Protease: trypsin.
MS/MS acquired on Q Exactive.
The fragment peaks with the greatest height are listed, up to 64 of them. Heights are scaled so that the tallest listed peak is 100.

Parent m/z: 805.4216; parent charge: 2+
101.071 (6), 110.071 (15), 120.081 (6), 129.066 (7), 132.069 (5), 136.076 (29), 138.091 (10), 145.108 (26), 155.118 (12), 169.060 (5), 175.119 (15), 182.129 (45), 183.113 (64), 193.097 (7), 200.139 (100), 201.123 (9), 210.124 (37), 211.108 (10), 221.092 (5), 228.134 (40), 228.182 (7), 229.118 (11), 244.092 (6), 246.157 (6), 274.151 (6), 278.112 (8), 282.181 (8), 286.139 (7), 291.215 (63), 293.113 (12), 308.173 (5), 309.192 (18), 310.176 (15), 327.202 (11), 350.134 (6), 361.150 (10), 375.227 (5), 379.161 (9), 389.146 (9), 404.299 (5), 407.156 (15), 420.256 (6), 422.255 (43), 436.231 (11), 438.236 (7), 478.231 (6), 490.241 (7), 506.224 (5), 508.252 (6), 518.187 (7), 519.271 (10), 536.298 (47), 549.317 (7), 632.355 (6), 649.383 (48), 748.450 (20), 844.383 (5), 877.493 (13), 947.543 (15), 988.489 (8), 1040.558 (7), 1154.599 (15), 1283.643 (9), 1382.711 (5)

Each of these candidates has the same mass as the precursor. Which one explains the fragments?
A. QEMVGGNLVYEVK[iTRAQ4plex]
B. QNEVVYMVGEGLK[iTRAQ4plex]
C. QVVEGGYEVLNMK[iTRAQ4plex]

C = QVVEGGYEVLNMK[iTRAQ4plex]. Matched b and y ions: 2 for A, 4 for B and 12 for C.

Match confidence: 99%
Annotated peaks:
* 101.071 = a1
* 136.076 = Y immonium
* 145.108 = intact tag
* 193.097 = GY-CO internal
* 200.139 = a2
* 201.123 = VE-CO internal
* 210.124 = b2-H2O
* 211.108 = b2-NH3
* 221.092 = GY internal
* 228.134 = b2
* 229.118 = VE internal
* 244.092 = EGG internal
* 278.112 = GGY internal
* 286.139 = VEG internal
* 291.215 = y1
* 293.113 = YE internal
* 309.192 = b3-H2O
* 310.176 = b3-NH3
* 327.202 = b3
* 350.134 = GYE internal
* 407.156 = EGGY internal
* 422.255 = y2
* 438.236 = b4-H2O
* 519.271 = y3-NH3
* 536.298 = y3
* 632.355 = y4-NH3
* 649.383 = y4
* 748.450 = y5
* 844.383 = b8-H2O
* 877.493 = y6
* 1040.558 = y7
* 1154.599 = y9
* 1283.643 = y10
* 1382.711 = y11